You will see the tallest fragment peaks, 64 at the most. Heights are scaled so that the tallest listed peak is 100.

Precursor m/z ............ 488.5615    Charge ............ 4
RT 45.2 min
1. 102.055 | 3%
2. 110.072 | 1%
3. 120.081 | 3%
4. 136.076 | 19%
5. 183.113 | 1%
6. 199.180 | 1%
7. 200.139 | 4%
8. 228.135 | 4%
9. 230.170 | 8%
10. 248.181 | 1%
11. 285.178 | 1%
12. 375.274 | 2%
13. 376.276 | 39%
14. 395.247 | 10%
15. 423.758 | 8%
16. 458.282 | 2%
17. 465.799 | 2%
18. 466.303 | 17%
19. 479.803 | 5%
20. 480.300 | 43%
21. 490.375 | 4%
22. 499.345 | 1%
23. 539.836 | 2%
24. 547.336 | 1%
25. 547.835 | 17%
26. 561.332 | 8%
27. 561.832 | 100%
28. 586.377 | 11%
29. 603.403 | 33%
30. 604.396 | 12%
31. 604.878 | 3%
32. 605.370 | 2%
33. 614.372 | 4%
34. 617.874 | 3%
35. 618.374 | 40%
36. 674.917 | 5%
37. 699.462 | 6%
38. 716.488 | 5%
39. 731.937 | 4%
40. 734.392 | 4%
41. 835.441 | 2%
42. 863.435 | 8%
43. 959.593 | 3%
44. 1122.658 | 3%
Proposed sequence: [+229.1629]-K[+229.1629]SDGIYIINLK[+229.1629]
Estimated probability: 99%
Other contenders: nothing close
Modifications: a TMT 6/10/11-plex tag on the N-terminus, a TMT 6/10/11-plex tag on K1 and a TMT 6/10/11-plex tag on K11
Molecular formula: C82[13C]12H158N17[15N]3O23
Matched intensity: 76%
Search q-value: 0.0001
Precursor neutral mass: 1950.217 Da
Stretches of unproven order: K1-D3
Identified fragments:
1. 102.055 | 3% [n/a]
2. 110.072 | 1% [n/a]
3. 120.081 | 3% [n/a]
4. 136.076 | 19% [Y immonium]
5. 183.113 | 1% [n/a]
6. 199.180 | 1% [n/a]
7. 200.139 | 4% [internal-IN-CO]
8. 228.135 | 4% [internal-IN]
9. 230.170 | 8% [cleaved tag]
10. 248.181 | 1% [n/a]
11. 285.178 | 1% [n/a]
12. 375.274 | 2% [n/a]
13. 376.276 | 39% [y1]
14. 395.247 | 10% [b3++]
15. 423.758 | 8% [b4++]
16. 458.282 | 2% [n/a]
17. 465.799 | 2% [n/a]
18. 466.303 | 17% [n/a]
19. 479.803 | 5% [n/a]
20. 480.300 | 43% [b5++]
21. 490.375 | 4% [n/a]
22. 499.345 | 1% [n/a]
23. 539.836 | 2% [n/a]
24. 547.336 | 1% [n/a]
25. 547.835 | 17% [n/a]
26. 561.332 | 8% [n/a]
27. 561.832 | 100% [b6++]
28. 586.377 | 11% [y3-NH3]
29. 603.403 | 33% [y3]
30. 604.396 | 12% [n/a]
31. 604.878 | 3% [n/a]
32. 605.370 | 2% [n/a]
33. 614.372 | 4% [n/a]
34. 617.874 | 3% [n/a]
35. 618.374 | 40% [b7++]
36. 674.917 | 5% [b8++]
37. 699.462 | 6% [y4-NH3]
38. 716.488 | 5% [y4]
39. 731.937 | 4% [b9++]
40. 734.392 | 4% [n/a]
41. 835.441 | 2% [n/a]
42. 863.435 | 8% [n/a]
43. 959.593 | 3% [b5]
44. 1122.658 | 3% [b6]

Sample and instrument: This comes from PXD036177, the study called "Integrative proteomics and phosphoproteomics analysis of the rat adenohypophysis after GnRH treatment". Species: Rattus norvegicus. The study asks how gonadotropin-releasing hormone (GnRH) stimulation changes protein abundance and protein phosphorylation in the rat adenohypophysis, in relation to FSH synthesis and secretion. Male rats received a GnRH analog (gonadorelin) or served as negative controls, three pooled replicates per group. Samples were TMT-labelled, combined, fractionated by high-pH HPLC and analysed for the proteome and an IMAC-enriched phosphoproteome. Recorded for this sample: material: adenohypophysis; multiplexed conditions: negative control and GnRH (gonadorelin) treated. Peptides were generated by digestion with trypsin. Fragmentation by HCD; spectra measured on Q Exactive HF.